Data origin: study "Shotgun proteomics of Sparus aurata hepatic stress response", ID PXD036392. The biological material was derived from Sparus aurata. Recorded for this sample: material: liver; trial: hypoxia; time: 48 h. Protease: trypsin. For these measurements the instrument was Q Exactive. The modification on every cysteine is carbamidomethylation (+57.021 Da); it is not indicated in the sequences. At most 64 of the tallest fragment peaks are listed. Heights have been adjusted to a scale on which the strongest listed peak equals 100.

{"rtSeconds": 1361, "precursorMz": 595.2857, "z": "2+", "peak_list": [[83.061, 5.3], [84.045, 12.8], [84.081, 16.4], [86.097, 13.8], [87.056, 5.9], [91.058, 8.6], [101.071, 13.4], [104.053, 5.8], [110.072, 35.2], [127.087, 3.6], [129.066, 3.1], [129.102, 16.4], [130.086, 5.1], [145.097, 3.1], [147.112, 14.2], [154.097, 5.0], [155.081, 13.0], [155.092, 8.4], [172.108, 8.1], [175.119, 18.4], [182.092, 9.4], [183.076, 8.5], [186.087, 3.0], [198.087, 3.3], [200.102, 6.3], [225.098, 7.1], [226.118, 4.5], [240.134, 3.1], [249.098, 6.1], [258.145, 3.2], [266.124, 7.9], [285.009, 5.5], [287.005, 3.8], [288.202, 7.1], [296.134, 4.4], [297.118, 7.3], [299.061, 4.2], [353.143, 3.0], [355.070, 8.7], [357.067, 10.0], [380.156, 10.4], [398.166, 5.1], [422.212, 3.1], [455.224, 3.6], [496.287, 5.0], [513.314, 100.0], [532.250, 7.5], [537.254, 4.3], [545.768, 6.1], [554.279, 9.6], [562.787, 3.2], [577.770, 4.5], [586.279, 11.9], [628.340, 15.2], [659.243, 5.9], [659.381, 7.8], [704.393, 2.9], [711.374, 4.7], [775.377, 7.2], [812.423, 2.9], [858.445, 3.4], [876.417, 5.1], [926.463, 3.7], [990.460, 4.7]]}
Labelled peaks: 175.119 -> y1 +R, 288.202 -> y2 +L, 513.314 -> y4 +PQ, 628.340 -> y5 +D, 775.377 -> y6 +M[Oxidation], 876.417 -> y7 +T, 990.460 -> y8 +N, 200.102 -> b2 +QA, 496.287 -> y4-NH3, 711.374 -> y6-CH4SO, 812.423 -> y7-CH4SO, 926.463 -> y8-CH4SO, 182.092 -> b2-H2O, 183.076 -> b2-NH3, 296.134 -> b3-H2O, 297.118 -> b3-NH3, 398.166 -> b4-NH3, 659.243 -> b6-H2O, 101.071 -> a1, 172.108 -> a2, 586.279 -> p-H2O^2, 186.087 -> internal-AN, 226.118 -> internal-PQ, 84.045 -> immonium Q-NH3, 86.097 -> immonium L/I, 87.056 -> immonium N, 104.053 -> immonium M
Best match: QANTM[Oxidation]DPQLR (very high)
Mods: oxidation on M5; Theoretical neutral mass: 1188.5557 Da; Bond coverage: 7 of 9; Source protein: Fatty acid synthase (FASN, A0A671VFH0); Protein's organism: Sparus aurata; Order not fixed by the main ion series: Q1-A2, P7-Q8